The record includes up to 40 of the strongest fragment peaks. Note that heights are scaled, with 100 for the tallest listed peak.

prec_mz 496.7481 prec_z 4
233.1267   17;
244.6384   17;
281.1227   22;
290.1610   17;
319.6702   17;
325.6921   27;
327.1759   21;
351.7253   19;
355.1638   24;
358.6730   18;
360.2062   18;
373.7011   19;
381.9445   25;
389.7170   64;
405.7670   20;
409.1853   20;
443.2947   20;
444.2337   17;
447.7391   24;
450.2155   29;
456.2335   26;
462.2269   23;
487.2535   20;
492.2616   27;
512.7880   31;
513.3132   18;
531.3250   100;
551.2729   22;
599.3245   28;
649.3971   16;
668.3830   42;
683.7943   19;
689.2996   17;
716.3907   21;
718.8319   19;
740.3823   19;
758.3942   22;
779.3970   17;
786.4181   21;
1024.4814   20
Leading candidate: GTGQRPSGQGFDQHSAVVR - 0.60; else anything else - 0.40
Interpreted peaks:
y5	531.3250
y7-H2O 2+	389.7170
y6	668.3830
y6-H2O 2+	325.6921
y8 2+	456.2335
b14-NH3 2+	718.8319
y5-H2O	513.3132

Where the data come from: Source species: Arabidopsis thaliana. The sample: extract: IgG bead affinity purification, in-gel tryptic digest. enzyme=trypsin. Acquisition was done on maXis.